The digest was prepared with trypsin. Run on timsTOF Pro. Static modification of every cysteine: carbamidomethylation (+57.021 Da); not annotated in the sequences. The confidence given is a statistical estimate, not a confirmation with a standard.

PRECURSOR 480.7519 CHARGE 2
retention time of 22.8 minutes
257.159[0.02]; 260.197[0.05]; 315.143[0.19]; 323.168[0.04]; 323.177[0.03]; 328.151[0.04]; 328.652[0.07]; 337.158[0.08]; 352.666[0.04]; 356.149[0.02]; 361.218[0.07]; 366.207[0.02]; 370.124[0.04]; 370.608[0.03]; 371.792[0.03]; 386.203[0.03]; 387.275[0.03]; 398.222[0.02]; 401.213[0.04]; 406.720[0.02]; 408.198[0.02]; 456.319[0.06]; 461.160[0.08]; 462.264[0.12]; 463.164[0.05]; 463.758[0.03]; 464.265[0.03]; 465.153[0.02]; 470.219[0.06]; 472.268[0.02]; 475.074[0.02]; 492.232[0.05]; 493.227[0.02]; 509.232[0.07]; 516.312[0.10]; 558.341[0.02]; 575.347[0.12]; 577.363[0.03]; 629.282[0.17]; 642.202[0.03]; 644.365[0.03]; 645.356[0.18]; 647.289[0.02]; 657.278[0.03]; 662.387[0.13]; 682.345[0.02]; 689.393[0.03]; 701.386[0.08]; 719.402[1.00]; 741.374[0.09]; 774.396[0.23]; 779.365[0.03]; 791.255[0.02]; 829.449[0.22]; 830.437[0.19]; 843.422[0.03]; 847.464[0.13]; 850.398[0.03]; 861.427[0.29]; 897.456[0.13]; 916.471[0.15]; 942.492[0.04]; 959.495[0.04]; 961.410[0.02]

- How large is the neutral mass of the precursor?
  959.489 Da = 2 × (m/z − 1.00728).

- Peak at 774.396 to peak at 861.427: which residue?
  Delta = 87.031; match: serine (S) (residue mass 87.032).

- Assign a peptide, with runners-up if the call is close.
  #1 VSEEELVR [99%]

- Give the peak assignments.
  y3: 387.275
y4: 516.312
y5: 645.356
y5 2+: 323.177
y6: 774.396
y7: 861.427
y2-NH3: 257.159
y7-H2O: 843.422

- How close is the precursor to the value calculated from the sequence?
  That is an error of -3.3 ppm, since the calculated m/z is 480.7535.

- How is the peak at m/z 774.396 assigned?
  The annotation at m/z 774.396 is y6, which stands for the last 6 residues (EEELVR), charge 1+.

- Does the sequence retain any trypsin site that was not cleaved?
  The peptide contains none.